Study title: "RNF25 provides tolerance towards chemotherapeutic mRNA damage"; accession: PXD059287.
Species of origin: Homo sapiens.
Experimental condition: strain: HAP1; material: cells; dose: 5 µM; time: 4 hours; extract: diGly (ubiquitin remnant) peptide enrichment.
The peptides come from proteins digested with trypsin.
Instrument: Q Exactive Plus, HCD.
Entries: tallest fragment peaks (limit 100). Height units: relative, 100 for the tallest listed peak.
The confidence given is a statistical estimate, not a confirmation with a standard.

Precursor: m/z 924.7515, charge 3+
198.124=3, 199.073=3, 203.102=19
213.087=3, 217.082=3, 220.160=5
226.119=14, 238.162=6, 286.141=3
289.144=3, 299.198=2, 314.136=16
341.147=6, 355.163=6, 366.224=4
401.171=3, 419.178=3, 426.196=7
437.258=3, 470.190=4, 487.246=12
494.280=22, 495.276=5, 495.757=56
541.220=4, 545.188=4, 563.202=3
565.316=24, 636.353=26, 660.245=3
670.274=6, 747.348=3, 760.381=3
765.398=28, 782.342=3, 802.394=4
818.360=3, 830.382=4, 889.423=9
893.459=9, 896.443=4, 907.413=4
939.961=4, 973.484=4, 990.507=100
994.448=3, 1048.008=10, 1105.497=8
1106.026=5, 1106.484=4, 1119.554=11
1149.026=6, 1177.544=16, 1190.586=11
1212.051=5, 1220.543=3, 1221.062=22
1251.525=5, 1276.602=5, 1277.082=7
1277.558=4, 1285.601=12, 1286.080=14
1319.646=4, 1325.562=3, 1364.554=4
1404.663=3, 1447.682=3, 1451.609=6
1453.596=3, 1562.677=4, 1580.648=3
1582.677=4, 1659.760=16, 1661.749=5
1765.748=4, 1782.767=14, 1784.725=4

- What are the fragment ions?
  int(PQ-CO) at 198.124, int(ES-H2O) at 199.073, b2+ at 203.102, int(PD) at 213.087, int(ES) at 217.082, int(SK[Label:2H(4)]) at 220.160, int(PQ) at 226.119, y2+ at 238.162, b3-H2O+ at 314.136, int(PDQ) at 341.147, int(EPQ) at 355.163, y3+ at 366.224, b4-H2O+ at 401.171, b4+ at 419.178, int(AEPQ) at 426.196, y4+ at 437.258, int(PDQE) at 470.190, y10-NH3++ at 487.246, y5+ at 494.280, y10++ at 495.757, y6+ at 565.316, y7+ at 636.353, b7-H2O+ at 660.245, int(PDQEAE) at 670.274, y8+ at 765.398, b16-H2O++ at 818.360, y16++ at 830.382, y9+ at 893.459, y17++ at 896.443, y18++ at 939.961, y10-NH3+ at 973.484, y10+ at 990.507, y20++ at 1048.008, y21++ at 1105.497, y11+ at 1119.554, y22++ at 1149.026, y23++ at 1177.544, y12+ at 1190.586, y24-H2O++ at 1212.051, y24++ at 1221.062, y25-NH3++ at 1277.082, y25++ at 1285.601, y13+ at 1319.646, b13+ at 1325.562, y14+ at 1447.682, b14+ at 1453.596, b15+ at 1582.677, y16+ at 1659.760, b17-NH3+ at 1765.748, b17+ at 1782.767

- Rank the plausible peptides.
  TTESGSDSESK[Label:2H(4)]PDQEAEPQEAAGAQGR[Label:13C(6)]
Certainty: near certain